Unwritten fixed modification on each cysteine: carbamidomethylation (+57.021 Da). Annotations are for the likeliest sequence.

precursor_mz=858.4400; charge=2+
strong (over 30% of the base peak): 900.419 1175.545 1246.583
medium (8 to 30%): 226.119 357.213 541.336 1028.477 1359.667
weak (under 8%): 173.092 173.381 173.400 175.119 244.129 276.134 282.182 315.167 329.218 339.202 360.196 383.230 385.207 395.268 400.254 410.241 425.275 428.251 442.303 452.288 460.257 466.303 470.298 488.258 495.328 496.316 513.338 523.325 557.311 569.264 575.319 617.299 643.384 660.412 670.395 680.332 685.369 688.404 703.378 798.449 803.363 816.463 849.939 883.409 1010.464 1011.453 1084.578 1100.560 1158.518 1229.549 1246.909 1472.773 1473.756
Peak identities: 175.119 -> y1, 360.196 -> y4, 488.258 -> y6, 617.299 -> y7, 803.363 -> y9, 900.419 -> y10, 1028.477 -> y11, 1175.545 -> y12, 1246.583 -> y13, 1359.667 -> y14, 680.332 -> y14^2+, 244.129 -> b3, 357.213 -> b4, 470.298 -> b5, 541.336 -> b6, 688.404 -> b7, 816.463 -> b8, 1010.464 -> y11-H2O, 1011.453 -> y11-NH3, 1158.518 -> y12-NH3, 1229.549 -> y13-NH3, 226.119 -> b3-H2O, 339.202 -> b4-H2O, 452.288 -> b5-H2O, 523.325 -> b6-H2O, 670.395 -> b7-H2O, 798.449 -> b8-H2O, 329.218 -> a4, 442.303 -> a5, 513.338 -> a6, 660.412 -> a7, 276.134 -> int(FQ), 460.257 -> int(LAFQ)
Plausible peptides:
#1 GSVILAFQPGEEGAGGAR, 0.99
Mods: none
Precursor mass error: +0.9 ppm
Share of listed intensity explained: 86%
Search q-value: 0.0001
Species: Ferrimicrobium acidiphilum
Order not shown by the fragments: G1-V3, G10-E11, G13-A14, G15-A17

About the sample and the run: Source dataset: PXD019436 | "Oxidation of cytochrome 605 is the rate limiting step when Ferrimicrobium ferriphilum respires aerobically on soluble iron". Taxonomy: Ferrimicrobium acidiphilum DSM 19497. Experimental condition: run type: fraction series; strain: DSM 19497; material: cells; fraction: basic reverse phase fraction 09. The protein sample was treated with trypsin for digestion. Note that the data were acquired on Orbitrap Fusion with HCD fragmentation.